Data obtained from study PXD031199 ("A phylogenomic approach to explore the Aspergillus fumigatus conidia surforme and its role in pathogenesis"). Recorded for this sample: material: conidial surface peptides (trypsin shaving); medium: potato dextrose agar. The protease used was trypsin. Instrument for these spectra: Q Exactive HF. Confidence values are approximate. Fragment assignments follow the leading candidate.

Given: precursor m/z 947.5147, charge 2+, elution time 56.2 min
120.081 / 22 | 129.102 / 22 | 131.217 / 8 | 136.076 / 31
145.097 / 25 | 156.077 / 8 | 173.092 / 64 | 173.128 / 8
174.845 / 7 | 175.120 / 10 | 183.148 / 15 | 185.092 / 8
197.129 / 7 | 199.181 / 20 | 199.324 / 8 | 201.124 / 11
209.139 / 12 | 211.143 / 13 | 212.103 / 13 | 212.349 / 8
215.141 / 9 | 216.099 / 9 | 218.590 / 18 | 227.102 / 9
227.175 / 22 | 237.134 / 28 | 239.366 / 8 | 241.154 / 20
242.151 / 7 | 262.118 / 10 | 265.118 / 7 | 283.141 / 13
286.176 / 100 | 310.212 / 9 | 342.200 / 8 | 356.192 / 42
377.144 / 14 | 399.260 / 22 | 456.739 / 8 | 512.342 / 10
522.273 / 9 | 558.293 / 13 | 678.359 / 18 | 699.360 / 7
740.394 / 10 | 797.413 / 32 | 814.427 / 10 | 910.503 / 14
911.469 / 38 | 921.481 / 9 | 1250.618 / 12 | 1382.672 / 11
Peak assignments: 356.192 [y3] | 740.394 [y7] | 797.413 [y8] | 910.503 [y9] | 173.092 [b2] | 286.176 [b3] | 399.260 [b4] | 512.342 [b5] | 201.124 [y2-18] | 145.097 [a2] | 185.092 [int PS] | 199.181 [int LL-28] | 209.139 [int VH-28] | 227.175 [int LL] | 237.134 [int VH] | 242.151 [int QL] | 342.200 [int LLD]
Peptide call: TALLLDQTQLGPSTVHVT
Certainty: probable, 90%
Calculated mass: 1893.0207 Da
Precursor mass error: -3.1 ppm
Matched intensity: 50%
Bond coverage: 8 of 17
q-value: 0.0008